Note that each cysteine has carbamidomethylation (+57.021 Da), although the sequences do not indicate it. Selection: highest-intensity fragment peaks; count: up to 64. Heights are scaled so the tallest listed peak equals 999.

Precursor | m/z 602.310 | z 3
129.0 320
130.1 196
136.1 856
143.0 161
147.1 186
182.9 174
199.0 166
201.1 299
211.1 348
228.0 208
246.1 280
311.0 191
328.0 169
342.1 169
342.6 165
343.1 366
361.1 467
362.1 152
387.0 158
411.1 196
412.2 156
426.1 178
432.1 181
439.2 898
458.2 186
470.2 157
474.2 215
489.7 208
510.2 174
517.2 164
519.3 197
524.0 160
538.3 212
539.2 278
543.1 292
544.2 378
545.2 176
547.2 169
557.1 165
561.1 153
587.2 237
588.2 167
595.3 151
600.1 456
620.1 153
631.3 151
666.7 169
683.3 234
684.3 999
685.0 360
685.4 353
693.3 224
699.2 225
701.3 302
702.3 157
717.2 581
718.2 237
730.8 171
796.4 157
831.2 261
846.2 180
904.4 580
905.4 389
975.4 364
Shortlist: {"EACEAGVLAGYPLIDVK": "secure"}
Chemical formula: C80H129N19O26S | Theoretical neutral mass: 1803.9077 Da | Intensity explained: 45% | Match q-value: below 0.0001 | Organism: Trichodesmium erythraeum | Order not fixed by the main ion series: E1-A2, C3-V7, G10-Y11, I14-D15
What each peak is: {"y6": 684.3, "imm(Y)": 136.1, "b7": 717.2, "y8": 904.4, "y3 or b3": 361.1, "b6-H2O": 600.1, "y8 isotope": 905.4, "y9": 975.4, "y1-H2O": 129.0, "b2": 201.1, "b5-H2O": 543.1, "y2": 246.1, "b7 isotope": 718.2, "y5": 587.2, "b7-H2O": 699.2, "y4": 474.2, "y2-H2O": 228.0, "y1": 147.1, "b2-H2O": 182.9, "y6++": 342.6, "b5 or b11++": 561.1}

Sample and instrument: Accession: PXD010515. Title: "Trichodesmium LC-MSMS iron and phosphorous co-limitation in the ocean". Sample source (organism): Trichodesmium erythraeum IMS101. The sample: strain: IMS101. Proteins were proteolysed with trypsin. MS instrument: Orbitrap Fusion. Fragment masses are of low resolution, good to about 0.5 m/z.